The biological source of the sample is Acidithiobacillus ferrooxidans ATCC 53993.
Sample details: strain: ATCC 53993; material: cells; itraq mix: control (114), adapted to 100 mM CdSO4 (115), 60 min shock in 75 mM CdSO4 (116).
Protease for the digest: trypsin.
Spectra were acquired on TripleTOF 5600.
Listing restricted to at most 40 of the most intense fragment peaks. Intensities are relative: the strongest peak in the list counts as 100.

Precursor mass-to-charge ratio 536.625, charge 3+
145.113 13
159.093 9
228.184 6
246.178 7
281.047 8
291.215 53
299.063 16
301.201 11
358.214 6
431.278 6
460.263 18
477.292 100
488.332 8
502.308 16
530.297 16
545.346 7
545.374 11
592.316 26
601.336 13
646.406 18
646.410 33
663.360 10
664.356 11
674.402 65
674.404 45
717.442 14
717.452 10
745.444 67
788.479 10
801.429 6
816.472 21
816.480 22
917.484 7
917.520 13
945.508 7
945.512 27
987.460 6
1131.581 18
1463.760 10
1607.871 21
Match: [iTRAQ4plex]-AK[iTRAQ4plex]GEAAEADWK[iTRAQ4plex]
Assignment confidence: 99%
PTMs: an iTRAQ 4-plex tag on the N-terminus, an iTRAQ 4-plex tag on K2 and an iTRAQ 4-plex tag on K11; Intensity explained: 62%; Cleavages seen: 8 of 10; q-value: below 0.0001; Stretches of unproven order: A1-G3
Peaks accounted for:
145.113 13 ?
159.093 9 Imm-W
228.184 6 ?
246.178 7 ?
281.047 8 ?
291.215 53 y1+
299.063 16 ?
301.201 11 ?
358.214 6 ?
431.278 6 ?
460.263 18 y2-NH3+
477.292 100 y2+
488.332 8 ?
502.308 16 ?
530.297 16 ?
545.346 7 ?
545.374 11 b3+
592.316 26 y3+
601.336 13 ?
646.406 18 ?
646.410 33 a4+
663.360 10 y4+
664.356 11 ?
674.402 65 ?
674.404 45 b4+
717.442 14 ?
717.452 10 a5+
745.444 67 b5+
788.479 10 a6+
801.429 6 ?
816.472 21 ?
816.480 22 b6+
917.484 7 ?
917.520 13 a7+
945.508 7 ?
945.512 27 b7+
987.460 6 ?
1131.581 18 b9+
1463.760 10 ?
1607.871 21 precursor+